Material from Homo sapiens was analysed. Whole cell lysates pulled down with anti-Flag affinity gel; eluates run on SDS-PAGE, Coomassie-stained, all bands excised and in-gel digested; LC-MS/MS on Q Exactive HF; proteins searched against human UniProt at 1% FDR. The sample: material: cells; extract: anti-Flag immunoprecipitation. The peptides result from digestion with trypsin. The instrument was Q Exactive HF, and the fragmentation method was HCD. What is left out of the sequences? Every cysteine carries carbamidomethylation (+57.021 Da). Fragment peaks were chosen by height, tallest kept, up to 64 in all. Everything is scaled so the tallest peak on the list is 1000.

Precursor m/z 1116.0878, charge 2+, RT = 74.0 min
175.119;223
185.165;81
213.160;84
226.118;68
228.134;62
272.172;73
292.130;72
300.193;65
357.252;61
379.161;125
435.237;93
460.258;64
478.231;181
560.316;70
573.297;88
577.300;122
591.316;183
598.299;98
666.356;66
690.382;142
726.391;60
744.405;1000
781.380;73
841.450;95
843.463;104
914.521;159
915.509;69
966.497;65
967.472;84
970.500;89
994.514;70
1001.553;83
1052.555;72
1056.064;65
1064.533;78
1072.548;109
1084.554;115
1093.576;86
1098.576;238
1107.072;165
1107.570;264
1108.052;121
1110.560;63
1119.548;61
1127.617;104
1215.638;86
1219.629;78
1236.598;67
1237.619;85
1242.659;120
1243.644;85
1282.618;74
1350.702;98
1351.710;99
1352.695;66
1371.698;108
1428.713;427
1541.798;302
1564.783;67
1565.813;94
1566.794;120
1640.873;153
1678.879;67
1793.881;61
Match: IVSYQVIGEDNVAVPSHLYK 99%
Modified residues: none
Calculated mass: 2230.1634 Da
Error: -1.0 ppm
Explained intensity: 58%
Bonds covered: 12 of 19
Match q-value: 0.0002
Organism: Homo sapiens
Stretches of unproven order: I1-V2, Y4-Q5, N11-V12, P15-S16, H17-K20
Peak identities: y(6) at 744.405, y(13) at 1428.713, y(14) at 1541.798, p-NH3++ at 1107.570, b(5) at 591.316, internal-VSYQ at 478.231, p-H2O++ at 1107.072, y(8) at 914.521, y(15) at 1640.873, b(6) at 690.382, internal-SYQ at 379.161, y(11) at 1242.659, b(15)-H2O at 1566.794, y(12) at 1371.698, y(10) at 1127.617, y(7) at 843.463, internal-PSHLY at 598.299, internal-PSHL at 435.237, b(5)-H2O at 573.297, b(2) at 213.160, a(2) at 185.165, internal-YQ at 292.130, y(4) at 560.316, b(3) at 300.193, y(17)++ at 966.497, internal-QV at 228.134, y(6)-H2O at 726.391